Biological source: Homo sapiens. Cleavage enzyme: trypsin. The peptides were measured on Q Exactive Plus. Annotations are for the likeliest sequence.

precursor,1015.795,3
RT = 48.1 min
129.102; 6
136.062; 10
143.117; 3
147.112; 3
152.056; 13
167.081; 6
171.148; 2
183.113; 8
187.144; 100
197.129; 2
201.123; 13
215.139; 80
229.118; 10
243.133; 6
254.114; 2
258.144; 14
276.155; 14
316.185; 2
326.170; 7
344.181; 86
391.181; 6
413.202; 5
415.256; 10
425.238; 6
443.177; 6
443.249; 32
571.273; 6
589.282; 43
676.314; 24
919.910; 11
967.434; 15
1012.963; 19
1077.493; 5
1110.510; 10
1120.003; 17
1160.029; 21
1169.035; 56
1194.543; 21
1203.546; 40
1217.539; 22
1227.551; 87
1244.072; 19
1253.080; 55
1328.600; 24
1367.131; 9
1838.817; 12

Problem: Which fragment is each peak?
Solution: 187.144: a2, 1227.551: y10, 344.181: b3, 215.139: b2, 1169.035: y22^2+, 1253.080: y24-H3PO4^2+, 589.282: y5, 1203.546: y23-H3PO4^2+, 443.249: b4, 676.314: y6, 1328.600: y11, 1160.029: y22-H2O^2+, 1012.963: y19^2+, 967.434: y8, 258.144: y2-H2O, 276.155: y2, 201.123: VT internal, 1838.817: y17, 919.910: y17^2+, 229.118: EV internal, 415.256: a4, 1367.131: y26-H3PO4^2+, 183.113: VT-H2O internal, 326.170: b3-H2O, 571.273: y5-H2O, 443.177: PTDE internal, 391.181: y3, 243.133: LE internal, 129.102: y1-H2O, 425.238: b4-H2O, 147.112: y1, 197.129: b2-H2O, 316.185: a3

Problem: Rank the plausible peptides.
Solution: TLEVVS(ph)PSQSVTGSAGHTPYYQSPTDEK - high; TLEVVSPS(ph)QSVTGSAGHTPYYQSPTDEK - very low
Localization is not certain.

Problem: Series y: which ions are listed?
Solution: y1, y2, y3, y5, y6, y8, y10, y11, y17, y19 and y22.